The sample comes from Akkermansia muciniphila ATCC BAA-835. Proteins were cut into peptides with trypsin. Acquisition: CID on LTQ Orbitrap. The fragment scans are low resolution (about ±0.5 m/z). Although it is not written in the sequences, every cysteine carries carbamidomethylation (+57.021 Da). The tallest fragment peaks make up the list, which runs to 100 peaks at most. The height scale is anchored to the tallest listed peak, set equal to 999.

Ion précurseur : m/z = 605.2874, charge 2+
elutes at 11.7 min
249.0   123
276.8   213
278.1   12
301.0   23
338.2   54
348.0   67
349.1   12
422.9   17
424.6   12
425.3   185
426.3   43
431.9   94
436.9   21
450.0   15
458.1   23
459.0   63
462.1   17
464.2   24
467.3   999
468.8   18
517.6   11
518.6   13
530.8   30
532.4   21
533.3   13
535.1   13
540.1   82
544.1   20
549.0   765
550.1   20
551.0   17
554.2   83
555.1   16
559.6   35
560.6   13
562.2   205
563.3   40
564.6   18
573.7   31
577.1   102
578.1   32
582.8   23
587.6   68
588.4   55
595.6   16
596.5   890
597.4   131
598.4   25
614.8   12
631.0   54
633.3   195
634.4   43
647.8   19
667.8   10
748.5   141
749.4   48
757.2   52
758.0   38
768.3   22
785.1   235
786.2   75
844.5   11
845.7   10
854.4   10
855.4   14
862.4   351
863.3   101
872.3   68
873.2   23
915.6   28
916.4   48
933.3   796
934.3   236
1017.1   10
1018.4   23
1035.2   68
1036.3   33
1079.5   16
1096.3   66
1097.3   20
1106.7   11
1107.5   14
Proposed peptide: IYANDAHSYR (very high, 99%)
Backbone bonds with an ion: 9 of 9; From protein: Threonine--tRNA ligase (thrS, B2UMJ4); Position in protein: 326-335; Observed mass: 1208.560 Da; Residues whose order the peaks leave open: none
Peak assignments: 249.0: a2+ | 276.8: b2+ | 338.2: y2+ | 348.0: b3+ | 425.3: y3+ | 426.3: y3+ 13C | 431.9: y7++ | 467.3: y8++ | 549.0: y9++ | 562.2: y4+ | 563.3: y4+ 13C | 577.1: b5+ | 578.1: b5+ 13C | 596.5: p-H2O++ | 633.3: y5+ | 634.4: y5+ 13C | 748.5: y6+ | 749.4: y6+ 13C | 757.2: a7+ | 768.3: b7-NH3+ | 785.1: b7+ | 786.2: b7+ 13C | 862.4: y7+ | 863.3: y7+ 13C | 872.3: b8+ | 873.2: b8+ 13C | 916.4: y8-NH3+ | 933.3: y8+ | 934.3: y8+ 13C | 1018.4: b9-NH3+ | 1035.2: b9+ | 1036.3: b9+ 13C | 1096.3: y9+ | 1097.3: y9+ 13C